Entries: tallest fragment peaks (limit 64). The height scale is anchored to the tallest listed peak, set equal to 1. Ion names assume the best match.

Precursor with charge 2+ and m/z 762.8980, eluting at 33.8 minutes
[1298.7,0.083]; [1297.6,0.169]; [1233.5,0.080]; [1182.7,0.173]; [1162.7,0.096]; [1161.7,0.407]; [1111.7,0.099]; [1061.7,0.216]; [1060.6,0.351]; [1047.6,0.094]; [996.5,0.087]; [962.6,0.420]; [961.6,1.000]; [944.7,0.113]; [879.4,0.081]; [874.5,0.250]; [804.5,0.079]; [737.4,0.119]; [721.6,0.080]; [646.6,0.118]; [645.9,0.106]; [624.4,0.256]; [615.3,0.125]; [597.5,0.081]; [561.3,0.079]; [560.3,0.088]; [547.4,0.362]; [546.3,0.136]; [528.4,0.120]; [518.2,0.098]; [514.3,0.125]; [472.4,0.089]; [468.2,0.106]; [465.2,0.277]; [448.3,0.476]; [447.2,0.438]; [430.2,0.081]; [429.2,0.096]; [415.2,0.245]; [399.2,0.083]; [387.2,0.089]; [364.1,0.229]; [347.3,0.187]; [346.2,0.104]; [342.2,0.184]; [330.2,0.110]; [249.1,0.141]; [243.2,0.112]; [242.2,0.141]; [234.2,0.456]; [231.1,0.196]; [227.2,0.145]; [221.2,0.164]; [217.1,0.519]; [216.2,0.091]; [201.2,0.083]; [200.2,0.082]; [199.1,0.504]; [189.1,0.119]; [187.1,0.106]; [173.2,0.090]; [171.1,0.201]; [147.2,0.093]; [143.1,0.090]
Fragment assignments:
- y9, 961.6
- b2, 217.1
- b2-H2O, 199.1
- y4, 448.3
- y2, 234.2
- b4-H2O, 447.2
- y9 13C, 962.6
- y11, 1161.7
- y5, 547.4
- y10, 1060.6
- b4, 465.2
- y8, 874.5
- b3, 364.1
- y10 13C, 1061.7
- y3, 347.3
- b5-H2O, 546.3
- a7, 737.4
- a2, 189.1
- b3-H2O, 346.2
- y11 13C, 1162.7
- y1, 147.2
- y2-H2O, 216.2
- b8, 879.4
Putative peptide: TDFTVSNNVVTISK (secure, 99%)
Modifications: none
Molecular formula: C66H109N17O24
Theoretical neutral mass: 1523.7831 Da
Protein match: Cellulosome anchoring protein cohesin region (Ccel_0728, B8I7V0)
Measured neutral mass: 1523.781 Da
Order taken from the database: T1-D2

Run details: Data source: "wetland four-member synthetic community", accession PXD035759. Sample conditions: organism: Ruminiclostridium cellulolyticum + Desulfovibrio vulgaris + Methanospirillum hungatei + Methanosaeta concilii; strain: H10 + Hildenborough + JF-1 + GP6; material: cells (quad-culture cell pellet); medium: modified VM medium with 10 g/L cellulose. The enzyme used for digestion was trypsin. Instrument used: LTQ Orbitrap Elite. Fragmentation used: HCD. Fragment tolerance: 0.5 m/z.